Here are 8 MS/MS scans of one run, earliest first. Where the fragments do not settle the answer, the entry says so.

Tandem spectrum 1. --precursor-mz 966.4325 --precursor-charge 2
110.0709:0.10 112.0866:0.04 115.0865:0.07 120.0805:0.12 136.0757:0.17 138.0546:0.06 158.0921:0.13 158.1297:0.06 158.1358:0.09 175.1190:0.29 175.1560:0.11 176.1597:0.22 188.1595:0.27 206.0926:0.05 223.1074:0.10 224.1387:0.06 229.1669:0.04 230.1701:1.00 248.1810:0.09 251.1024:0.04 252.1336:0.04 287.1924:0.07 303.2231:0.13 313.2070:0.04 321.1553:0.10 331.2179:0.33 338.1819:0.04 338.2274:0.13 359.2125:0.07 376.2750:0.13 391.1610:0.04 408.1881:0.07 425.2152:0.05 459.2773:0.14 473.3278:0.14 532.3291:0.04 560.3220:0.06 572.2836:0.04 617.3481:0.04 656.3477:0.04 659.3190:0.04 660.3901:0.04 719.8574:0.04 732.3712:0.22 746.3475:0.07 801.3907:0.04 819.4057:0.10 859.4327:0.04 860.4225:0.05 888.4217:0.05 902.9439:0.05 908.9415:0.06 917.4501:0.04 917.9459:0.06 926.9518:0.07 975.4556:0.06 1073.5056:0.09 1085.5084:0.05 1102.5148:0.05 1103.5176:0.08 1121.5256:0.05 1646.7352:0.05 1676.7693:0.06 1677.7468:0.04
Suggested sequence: (+229.16)-TQTGDSS(+79.97)SISSFSYR
Reliability: possible
Next best: (+229.16)-TQTGDSSS(+79.97)ISSFSYR (unlikely)
Ions assigned for the first candidate:
- R-17 immonium, 112.0866
- F immonium, 120.0805
- Y immonium, 136.0757
- y1-17, 158.0921
- y1, 175.1190
- intact tag, 230.1701
- a1, 303.2231
- y2-17, 321.1553
- b1, 331.2179
- y2, 338.1819
- y3-17, 408.1881
- y3, 425.2152
- b2, 459.2773
- a3, 532.3291
- b3, 560.3220
- y4, 572.2836
- b4, 617.3481
- y5, 659.3190
- b5, 732.3712
- y6, 746.3475
- b6-18, 801.3907
- b6, 819.4057
- y7, 859.4327
- b7-98, 888.4217
- precursor-98^2+, 917.4501
- precursor-98^2+ isotope, 917.9459
- b8-98, 975.4556
- y10-98, 1102.5148

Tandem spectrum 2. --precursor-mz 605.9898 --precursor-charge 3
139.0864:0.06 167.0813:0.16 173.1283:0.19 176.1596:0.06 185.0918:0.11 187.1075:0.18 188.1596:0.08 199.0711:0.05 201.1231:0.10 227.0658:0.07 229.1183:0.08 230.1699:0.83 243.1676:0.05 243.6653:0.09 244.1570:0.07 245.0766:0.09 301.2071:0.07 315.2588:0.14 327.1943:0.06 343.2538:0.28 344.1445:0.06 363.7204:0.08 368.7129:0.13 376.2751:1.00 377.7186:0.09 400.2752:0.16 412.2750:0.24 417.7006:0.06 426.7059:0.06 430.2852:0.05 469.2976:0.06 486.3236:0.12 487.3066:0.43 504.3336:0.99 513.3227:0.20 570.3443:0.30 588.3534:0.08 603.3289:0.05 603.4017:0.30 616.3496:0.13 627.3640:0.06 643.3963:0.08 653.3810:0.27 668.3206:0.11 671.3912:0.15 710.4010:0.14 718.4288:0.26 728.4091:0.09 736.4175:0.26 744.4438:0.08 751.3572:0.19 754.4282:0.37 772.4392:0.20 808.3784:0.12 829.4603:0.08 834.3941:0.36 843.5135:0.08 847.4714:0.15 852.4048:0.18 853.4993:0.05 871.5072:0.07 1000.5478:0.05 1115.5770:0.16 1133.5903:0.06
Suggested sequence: (+229.16)-LST(+79.97)GTTVEDVQK(+229.16)
Reliability: likely
Next best: (+229.16)-LS(+79.97)TGTTVEDVQK(+229.16) (unlikely)
Ions assigned for the first candidate:
- int(TV-28), 173.1283
- int(TV), 201.1231
- int(ED-18), 227.0658
- int(VE), 229.1183
- intact tag, 230.1699
- y2-17^2+, 244.1570
- int(ED), 245.0766
- a1, 315.2588
- b1, 343.2538
- int(VED), 344.1445
- y1, 376.2751
- b2-18, 412.2750
- b2, 430.2852
- y2-18, 486.3236
- y2-17, 487.3066
- y2, 504.3336
- b3-98, 513.3227
- b4-98, 570.3443
- y9^2+, 603.3289
- y3, 603.4017
- b4, 668.3206
- b5-98, 671.3912
- y4, 718.4288
- b5-18, 751.3572
- b6-98, 772.4392
- y5-18, 829.4603
- y5, 847.4714
- b6-18, 852.4048
- b7-98, 871.5072
- b8-98, 1000.5478
- b9-98, 1115.5770

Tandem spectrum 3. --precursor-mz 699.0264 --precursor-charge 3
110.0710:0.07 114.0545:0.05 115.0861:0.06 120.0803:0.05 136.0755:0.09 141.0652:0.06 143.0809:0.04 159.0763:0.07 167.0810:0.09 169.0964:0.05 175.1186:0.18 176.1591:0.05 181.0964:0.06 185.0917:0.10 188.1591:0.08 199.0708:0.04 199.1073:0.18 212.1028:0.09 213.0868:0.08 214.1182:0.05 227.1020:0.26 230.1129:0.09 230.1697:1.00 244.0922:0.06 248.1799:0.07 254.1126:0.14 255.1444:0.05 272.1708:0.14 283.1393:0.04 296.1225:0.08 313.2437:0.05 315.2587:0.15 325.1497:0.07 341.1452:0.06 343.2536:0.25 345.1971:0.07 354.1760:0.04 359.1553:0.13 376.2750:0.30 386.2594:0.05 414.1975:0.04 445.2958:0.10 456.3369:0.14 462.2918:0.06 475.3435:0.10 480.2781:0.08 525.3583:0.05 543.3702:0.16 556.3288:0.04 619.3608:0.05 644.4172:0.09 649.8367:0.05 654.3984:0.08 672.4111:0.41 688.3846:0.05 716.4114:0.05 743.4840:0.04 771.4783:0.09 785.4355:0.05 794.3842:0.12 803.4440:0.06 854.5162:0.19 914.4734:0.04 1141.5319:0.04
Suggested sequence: (+229.16)-ILSEVT(+79.97)PDQSK(+229.16)PEN
Reliability: confident
Next best: none found
Ions assigned:
- intact tag, 230.1697
- y2-18, 244.0922
- a1, 315.2587
- y3-18, 341.1452
- b1, 343.2536
- y3, 359.1553
- b2, 456.3369
- b3-18, 525.3583
- b3, 543.3702
- a4, 644.4172
- b4-18, 654.3984
- b4, 672.4111
- int(DQSK(+229.16)), 688.3846
- y4, 716.4114
- a5, 743.4840
- b5, 771.4783
- y5-18, 785.4355
- y5, 803.4440
- b6-98, 854.5162
- y6-17, 914.4734

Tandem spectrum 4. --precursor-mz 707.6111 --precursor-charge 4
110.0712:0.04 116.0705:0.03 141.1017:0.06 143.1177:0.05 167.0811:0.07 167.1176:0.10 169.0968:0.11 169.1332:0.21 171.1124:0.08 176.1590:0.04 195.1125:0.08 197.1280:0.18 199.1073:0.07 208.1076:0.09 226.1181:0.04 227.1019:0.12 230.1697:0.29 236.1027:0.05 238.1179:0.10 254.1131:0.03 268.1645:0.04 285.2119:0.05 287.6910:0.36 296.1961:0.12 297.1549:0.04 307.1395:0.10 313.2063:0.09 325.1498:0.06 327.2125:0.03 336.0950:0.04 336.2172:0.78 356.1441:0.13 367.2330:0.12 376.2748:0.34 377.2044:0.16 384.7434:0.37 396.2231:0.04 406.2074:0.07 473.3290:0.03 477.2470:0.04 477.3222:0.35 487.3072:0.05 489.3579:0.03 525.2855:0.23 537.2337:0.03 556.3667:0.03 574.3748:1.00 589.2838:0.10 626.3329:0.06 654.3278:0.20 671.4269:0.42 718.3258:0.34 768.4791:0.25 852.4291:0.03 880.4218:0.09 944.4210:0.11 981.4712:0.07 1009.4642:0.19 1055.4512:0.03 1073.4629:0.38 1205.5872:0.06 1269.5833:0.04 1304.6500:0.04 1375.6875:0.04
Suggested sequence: (+229.16)-M(+15.99)PDEPEEPVVAVSS(+79.97)PAVPPPTK(+229.16)
Reliability: likely
Next best: (+229.16)-M(+15.99)PDEPEEPVVAVS(+79.97)SPAVPPPTK(+229.16) (unlikely)
Ions assigned for the first candidate:
- int(PA-28), 141.1017
- int(VA-28), 143.1177
- int(PP-28), 167.1176
- int(PA), 169.0968
- int(PV-28), 169.1332
- int(VA), 171.1124
- int(PP), 195.1125
- int(PV), 197.1280
- int(PT), 199.1073
- int(EP), 227.1019
- intact tag, 230.1697
- int(PAV), 268.1645
- y3^2+, 287.6910
- int(PVV), 296.1961
- y4-18^2+, 327.2125
- int(S(+79.97)PA), 336.0950
- y4^2+, 336.2172
- int(EPE), 356.1441
- int(PVVA), 367.2330
- y1, 376.2748
- b1, 377.2044
- y5^2+, 384.7434
- y2, 477.3222
- b3-64, 525.2855
- y3-18, 556.3667
- y3, 574.3748
- b3, 589.2838
- b4-64, 654.3278
- y4, 671.4269
- b4, 718.3258
- y5, 768.4791
- b6-64, 880.4218
- b6, 944.4210
- b7-64, 1009.4642
- b7-18, 1055.4512
- b7, 1073.4629
- b9-64, 1205.5872
- b9, 1269.5833
- b10-64, 1304.6500
- b11-64, 1375.6875

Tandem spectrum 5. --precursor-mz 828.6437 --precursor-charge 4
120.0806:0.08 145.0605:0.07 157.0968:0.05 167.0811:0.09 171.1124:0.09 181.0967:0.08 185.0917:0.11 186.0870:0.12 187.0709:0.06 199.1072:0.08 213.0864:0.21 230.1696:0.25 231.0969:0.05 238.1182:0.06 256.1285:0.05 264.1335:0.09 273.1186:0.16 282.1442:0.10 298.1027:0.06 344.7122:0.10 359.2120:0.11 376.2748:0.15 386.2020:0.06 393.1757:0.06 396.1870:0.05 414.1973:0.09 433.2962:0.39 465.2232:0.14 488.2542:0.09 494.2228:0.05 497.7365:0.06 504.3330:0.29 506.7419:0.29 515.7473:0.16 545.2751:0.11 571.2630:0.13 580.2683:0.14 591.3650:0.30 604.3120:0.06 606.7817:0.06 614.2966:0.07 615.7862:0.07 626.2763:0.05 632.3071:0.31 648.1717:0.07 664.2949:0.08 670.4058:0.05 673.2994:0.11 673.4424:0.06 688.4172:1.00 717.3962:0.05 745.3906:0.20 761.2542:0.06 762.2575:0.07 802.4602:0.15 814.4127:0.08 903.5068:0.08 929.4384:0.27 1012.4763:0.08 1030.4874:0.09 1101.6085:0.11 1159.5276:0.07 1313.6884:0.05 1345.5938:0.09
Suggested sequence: (+229.16)-EEGSLS(+79.97)DTEADAVSGQLPDPTTNPSAGK(+229.16)
Reliability: probable
Next best: none found
Ions assigned:
- int(GS), 145.0605
- int(PS-28), 157.0968
- int(PS-18), 167.0811
- int(AV), 171.1124
- int(PT-18), 181.0967
- int(PS), 185.0917
- int(GQ), 186.0870
- int(EG), 187.0709
- int(PT), 199.1072
- int(PD), 213.0864
- intact tag, 230.1696
- int(TE), 231.0969
- int(PSA-18), 238.1182
- int(PSA), 256.1285
- int(SGQ), 273.1186
- y5^2+, 344.7122
- b1, 359.2120
- y1, 376.2748
- int(SGQL), 386.2020
- int(PTTN), 414.1973
- y2, 433.2962
- b2, 488.2542
- y3, 504.3330
- b3, 545.2751
- y4, 591.3650
- a4, 604.3120
- b4-18, 614.2966
- int(PDPTTN), 626.2763
- b4, 632.3071
- y5-18, 670.4058
- y5, 688.4172
- a5, 717.3962
- b5, 745.3906
- y6, 802.4602
- b6-98, 814.4127
- y7, 903.5068
- b7-98, 929.4384
- b8-98, 1030.4874
- y9, 1101.6085
- b9-98, 1159.5276
- y11, 1313.6884
- b11-98, 1345.5938

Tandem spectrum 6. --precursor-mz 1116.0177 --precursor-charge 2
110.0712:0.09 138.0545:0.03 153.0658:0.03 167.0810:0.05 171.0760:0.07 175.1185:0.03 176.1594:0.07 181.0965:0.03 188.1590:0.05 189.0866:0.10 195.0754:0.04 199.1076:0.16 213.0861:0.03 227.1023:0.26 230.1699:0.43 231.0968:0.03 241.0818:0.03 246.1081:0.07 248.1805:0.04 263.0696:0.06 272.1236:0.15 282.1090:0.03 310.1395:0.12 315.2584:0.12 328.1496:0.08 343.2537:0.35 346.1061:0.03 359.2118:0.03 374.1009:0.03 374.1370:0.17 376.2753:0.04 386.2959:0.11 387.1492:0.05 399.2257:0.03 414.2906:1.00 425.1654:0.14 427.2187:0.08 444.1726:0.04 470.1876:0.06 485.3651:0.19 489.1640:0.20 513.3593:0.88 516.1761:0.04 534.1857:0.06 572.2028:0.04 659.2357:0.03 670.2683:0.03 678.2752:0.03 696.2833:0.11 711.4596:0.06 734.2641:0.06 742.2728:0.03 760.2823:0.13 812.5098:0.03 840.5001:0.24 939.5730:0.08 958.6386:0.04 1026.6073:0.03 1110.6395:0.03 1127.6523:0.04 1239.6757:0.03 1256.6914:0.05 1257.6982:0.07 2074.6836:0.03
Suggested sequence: (+229.16)-LAVPTEVSTEVPEM(+15.99)DTS(+79.97)T
Reliability: possible
Next best: (+229.16)-LAVPTEVSTEVPEM(+15.99)DT(+79.97)ST (possible); (+229.16)-LAVPTEVSTEVPEM(+15.99)DTST(+79.97) (unlikely)
Ions assigned for the first candidate:
- int(PT-18), 181.0965
- y2-98, 189.0866
- int(PT), 199.1076
- int(TE-18), 213.0861
- int(PE), 227.1023
- intact tag, 230.1699
- int(TE), 231.0968
- int(M(+15.99)D), 263.0696
- int(PTE-18), 310.1395
- a1, 315.2584
- int(PTE), 328.1496
- b1, 343.2537
- int(PEM(+15.99)), 374.1370
- a2, 386.2959
- b2, 414.2906
- int(VPTE), 427.2187
- a3, 485.3651
- int(PEM(+15.99)D), 489.1640
- b3, 513.3593
- b5, 711.4596
- a6, 812.5098
- b6, 840.5001
- b7, 939.5730
- b8, 1026.6073
- b9, 1127.6523
- b10, 1256.6914
- b10 isotope, 1257.6982

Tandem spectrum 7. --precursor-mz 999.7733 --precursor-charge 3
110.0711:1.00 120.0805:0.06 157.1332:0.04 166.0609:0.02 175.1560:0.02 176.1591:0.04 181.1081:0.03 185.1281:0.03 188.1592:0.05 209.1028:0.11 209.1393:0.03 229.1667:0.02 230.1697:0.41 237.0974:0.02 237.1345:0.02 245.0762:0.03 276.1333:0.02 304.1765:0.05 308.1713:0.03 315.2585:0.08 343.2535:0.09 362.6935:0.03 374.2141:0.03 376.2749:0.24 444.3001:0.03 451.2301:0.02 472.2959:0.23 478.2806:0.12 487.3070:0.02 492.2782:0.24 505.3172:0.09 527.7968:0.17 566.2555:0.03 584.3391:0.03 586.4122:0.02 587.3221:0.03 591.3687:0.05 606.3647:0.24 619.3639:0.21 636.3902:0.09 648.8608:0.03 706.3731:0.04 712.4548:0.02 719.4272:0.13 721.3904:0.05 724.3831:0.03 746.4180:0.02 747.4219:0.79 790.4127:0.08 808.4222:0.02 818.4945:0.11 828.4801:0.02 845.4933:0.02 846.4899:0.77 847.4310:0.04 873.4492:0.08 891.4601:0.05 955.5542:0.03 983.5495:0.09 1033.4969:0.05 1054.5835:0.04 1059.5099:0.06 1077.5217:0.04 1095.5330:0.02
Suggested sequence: (+229.16)-IEFQVHALEDES(+79.97)DGET(+79.97)SDTEK(+229.16)
Reliability: possible
Next best: (+229.16)-IEFQVHALEDES(+79.97)DGETS(+79.97)DTEK(+229.16) (unlikely)
Ions assigned for the first candidate:
- H immonium, 110.0711
- F immonium, 120.0805
- int(AL-28), 157.1332
- int(HA-28), 181.1081
- int(AL), 185.1281
- int(HA), 209.1028
- int(VH-28), 209.1393
- intact tag, 230.1697
- int(VH), 237.1345
- int(ED), 245.0762
- int(FQ), 276.1333
- int(VHA), 308.1713
- a1, 315.2585
- b1, 343.2535
- y1, 376.2749
- a2, 444.3001
- int(HALE), 451.2301
- b2, 472.2959
- y2-18, 487.3070
- b6^2+, 492.2782
- y2, 505.3172
- b7^2+, 527.7968
- b8^2+, 584.3391
- a3, 591.3687
- y3, 606.3647
- b3, 619.3639
- b9^2+, 648.8608
- b10^2+, 706.3731
- a4, 719.4272
- y4, 721.3904
- b4, 747.4219
- y5-18, 790.4127
- y5, 808.4222
- a5, 818.4945
- b5-18, 828.4801
- b5, 846.4899
- y6-98, 891.4601
- a6, 955.5542
- b6, 983.5495
- b7, 1054.5835
- y8-98, 1077.5217

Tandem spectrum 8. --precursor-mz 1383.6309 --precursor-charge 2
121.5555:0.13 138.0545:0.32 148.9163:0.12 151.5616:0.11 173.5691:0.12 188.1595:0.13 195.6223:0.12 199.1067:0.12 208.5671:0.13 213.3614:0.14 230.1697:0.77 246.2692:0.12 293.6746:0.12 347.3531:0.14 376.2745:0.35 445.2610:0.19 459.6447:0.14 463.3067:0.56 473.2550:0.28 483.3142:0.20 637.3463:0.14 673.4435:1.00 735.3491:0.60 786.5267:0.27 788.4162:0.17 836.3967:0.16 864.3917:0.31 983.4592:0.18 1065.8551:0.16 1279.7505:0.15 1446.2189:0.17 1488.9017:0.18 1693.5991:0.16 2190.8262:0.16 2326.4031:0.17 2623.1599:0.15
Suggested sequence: (+229.16)-GGEFDEFVNDDT(+79.97)DDDLPISK(+229.16)
Reliability: probable
Next best: none found
Ions assigned:
- intact tag, 230.1697
- y1, 376.2745
- a3, 445.2610
- y2, 463.3067
- b3, 473.2550
- y4, 673.4435
- b5, 735.3491
- y5, 786.5267
- a6, 836.3967
- b6, 864.3917

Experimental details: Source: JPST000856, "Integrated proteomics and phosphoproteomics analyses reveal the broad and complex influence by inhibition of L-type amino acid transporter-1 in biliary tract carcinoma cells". Sample origin: Homo sapiens. Experimental condition: strain: KKU-100; material: biliary tract cancer cells; extract: IMAC phosphopeptide enrichment. Cleaved with trypsin. The instrument used was Q Exactive.